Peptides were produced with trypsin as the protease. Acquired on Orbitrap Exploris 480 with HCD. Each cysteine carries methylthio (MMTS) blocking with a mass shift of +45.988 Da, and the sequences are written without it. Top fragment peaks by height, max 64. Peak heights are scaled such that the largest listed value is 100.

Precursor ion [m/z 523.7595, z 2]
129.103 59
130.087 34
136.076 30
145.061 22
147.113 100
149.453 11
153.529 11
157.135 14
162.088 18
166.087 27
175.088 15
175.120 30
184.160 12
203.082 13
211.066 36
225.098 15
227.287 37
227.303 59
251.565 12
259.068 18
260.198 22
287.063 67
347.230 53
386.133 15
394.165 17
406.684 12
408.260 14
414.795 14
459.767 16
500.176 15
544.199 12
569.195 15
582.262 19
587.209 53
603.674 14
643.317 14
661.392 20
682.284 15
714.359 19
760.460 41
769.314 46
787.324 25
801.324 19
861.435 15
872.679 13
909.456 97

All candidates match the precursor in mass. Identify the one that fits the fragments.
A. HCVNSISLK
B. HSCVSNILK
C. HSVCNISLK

Answer: A (HCVNSISLK). Match counts for b and y ions: 12 for A, 6 for B and 8 for C.

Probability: 99%
Annotated peaks: y1-H2O 129.103 | y1-NH3 130.087 | y1 147.113 | a2 259.068 | y2 260.198 | b2 287.063 | y3 347.230 | b3 386.133 | b7++ 394.165 | b4 500.176 | b5-H2O 569.195 | b5 587.209 | y6 661.392 | b6-H2O 682.284 | y7 760.460 | b7-H2O 769.314 | b7 787.324 | y8 909.456